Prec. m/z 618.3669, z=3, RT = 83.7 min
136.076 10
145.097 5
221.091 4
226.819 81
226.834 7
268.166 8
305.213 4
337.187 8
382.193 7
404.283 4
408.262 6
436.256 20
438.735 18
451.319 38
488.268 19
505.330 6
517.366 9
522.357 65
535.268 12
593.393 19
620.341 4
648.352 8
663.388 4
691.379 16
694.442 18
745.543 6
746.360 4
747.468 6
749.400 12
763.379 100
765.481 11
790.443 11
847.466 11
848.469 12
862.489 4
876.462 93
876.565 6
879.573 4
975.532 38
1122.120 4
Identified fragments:
305.213 intact tag
451.319 y1
505.330 y2-NH3
522.357 y2
535.268 b2
593.393 y3
648.352 b3
694.442 y4
747.468 y5-H2O
763.379 b4
765.481 y5
848.469 a5
876.462 b5
975.532 b6
Top candidate: [TMTpro]-DDLN[Deamidated]LVLATAAK[TMTpro] (high, 99%)
PTMs: a TMTpro tag on the N-terminus, deamidation on N4 and a TMTpro tag on K12 | Calculated monoisotopic mass: 1852.0803 Da | Bond coverage: 10 of 11

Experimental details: The peptides result from digestion with trypsin. Spectra from Orbitrap Fusion Lumos.